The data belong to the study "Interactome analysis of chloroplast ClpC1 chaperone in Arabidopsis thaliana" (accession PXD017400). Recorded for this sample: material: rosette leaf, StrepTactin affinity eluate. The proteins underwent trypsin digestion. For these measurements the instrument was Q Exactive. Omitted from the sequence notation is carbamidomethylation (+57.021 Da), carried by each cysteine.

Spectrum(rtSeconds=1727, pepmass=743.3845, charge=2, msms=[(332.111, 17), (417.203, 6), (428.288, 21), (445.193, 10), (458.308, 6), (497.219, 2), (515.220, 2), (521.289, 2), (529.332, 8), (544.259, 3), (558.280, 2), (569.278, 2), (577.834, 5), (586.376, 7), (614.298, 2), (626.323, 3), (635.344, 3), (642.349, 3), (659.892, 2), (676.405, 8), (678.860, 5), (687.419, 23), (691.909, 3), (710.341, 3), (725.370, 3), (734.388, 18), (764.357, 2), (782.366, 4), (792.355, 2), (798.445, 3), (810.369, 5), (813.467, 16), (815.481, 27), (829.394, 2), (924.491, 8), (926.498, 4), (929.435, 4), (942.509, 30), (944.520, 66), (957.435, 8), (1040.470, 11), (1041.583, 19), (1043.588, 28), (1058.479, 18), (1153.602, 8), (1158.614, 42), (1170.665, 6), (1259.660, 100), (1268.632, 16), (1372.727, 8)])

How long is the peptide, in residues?
13 residues long.

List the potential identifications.
ESDLVEHFTPLAK
Probability correct: 99%

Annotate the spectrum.
428.288 y4, 529.332 y5, 676.405 y6, 813.467 y7, 942.509 y8, 1041.583 y9, 521.289 y9++, 577.834 y10++, 635.344 y11++, 678.860 y12++, 332.111 b3, 445.193 b4, 544.259 b5, 810.369 b7, 957.435 b8, 1058.479 b9, 1268.632 b11, 924.491 y8-H2O, 792.355 b7-H2O, 1040.470 b9-H2O, 417.203 a4, 782.366 a7, 929.435 a8, 734.388 precursor-H2O++

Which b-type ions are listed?
b3, b4, b5, b7, b8, b9 and b11.